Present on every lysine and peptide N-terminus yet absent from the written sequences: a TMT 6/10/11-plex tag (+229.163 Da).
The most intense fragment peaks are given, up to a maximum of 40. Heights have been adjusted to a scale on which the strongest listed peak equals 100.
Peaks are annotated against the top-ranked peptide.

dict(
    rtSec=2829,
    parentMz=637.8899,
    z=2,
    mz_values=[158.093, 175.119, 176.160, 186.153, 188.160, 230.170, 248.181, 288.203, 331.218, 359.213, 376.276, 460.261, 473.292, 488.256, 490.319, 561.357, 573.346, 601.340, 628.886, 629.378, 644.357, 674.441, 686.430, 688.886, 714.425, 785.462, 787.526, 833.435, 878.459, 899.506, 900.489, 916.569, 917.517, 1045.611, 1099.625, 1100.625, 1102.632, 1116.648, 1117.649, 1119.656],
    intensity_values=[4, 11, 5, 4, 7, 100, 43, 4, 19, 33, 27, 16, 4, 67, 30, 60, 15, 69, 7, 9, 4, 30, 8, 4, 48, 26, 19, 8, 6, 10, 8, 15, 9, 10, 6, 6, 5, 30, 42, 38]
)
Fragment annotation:
* 230.170 = tag ion
* 331.218 = a1
* 359.213 = b1
* 376.276 = y1
* 460.261 = a2
* 473.292 = y2-NH3
* 488.256 = b2
* 490.319 = y2
* 561.357 = y3
* 573.346 = a3
* 601.340 = b3
* 628.886 = prec-H2O++
* 629.378 = prec-NH3++
* 674.441 = y4
* 686.430 = a4
* 714.425 = b4
* 785.462 = b5
* 787.526 = y5
* 899.506 = b6
* 916.569 = y6
Best candidate: EELIANK
Match probability: 0.99
Elemental formula: C51[13C]8H101N11[15N]2O17 | Error: +0.4 ppm | Bonds covered: 6 of 6 | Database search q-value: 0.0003

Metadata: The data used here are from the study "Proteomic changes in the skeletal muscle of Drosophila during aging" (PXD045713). The biological material was derived from Drosophila melanogaster. Proteins were subjected to digestion with trypsin. Fragmentation was carried out by HCD, with Orbitrap Fusion as the instrument.